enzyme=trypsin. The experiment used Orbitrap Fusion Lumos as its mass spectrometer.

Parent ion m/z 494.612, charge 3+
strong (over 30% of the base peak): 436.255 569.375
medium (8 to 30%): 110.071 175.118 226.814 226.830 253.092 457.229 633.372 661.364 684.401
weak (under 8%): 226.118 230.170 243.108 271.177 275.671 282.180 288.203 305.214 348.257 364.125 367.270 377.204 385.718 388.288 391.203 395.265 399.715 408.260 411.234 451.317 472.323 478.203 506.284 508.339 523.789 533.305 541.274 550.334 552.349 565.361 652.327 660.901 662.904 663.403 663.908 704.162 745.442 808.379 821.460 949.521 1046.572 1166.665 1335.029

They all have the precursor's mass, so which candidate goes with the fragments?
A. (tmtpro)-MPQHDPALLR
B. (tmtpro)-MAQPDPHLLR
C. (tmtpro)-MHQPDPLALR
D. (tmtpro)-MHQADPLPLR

A ((tmtpro)-MPQHDPALLR). Match counts for b and y ions: 16 for A, 6 for B, 10 for C and 5 for D.

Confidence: 99%
Labelled peaks:
y1 175.118
y2 288.203
y4 472.323
y5 569.375
y6 684.401
y7 821.460
y7++ 411.234
y8 949.521
y9 1046.572
y9++ 523.789
b1 436.255
b2 533.305
b3 661.364
b4++ 399.715
b5++ 457.229
b7++ 541.274
y2-NH3 271.177
y5-NH3 552.349
b4-NH3++ 391.203
a1 408.260
a3 633.372
PQ internal 226.118
HD internal 253.092
PAL internal 282.180
PALL internal 395.265
PQHD internal 478.203
imm H 110.071
intact tag 305.214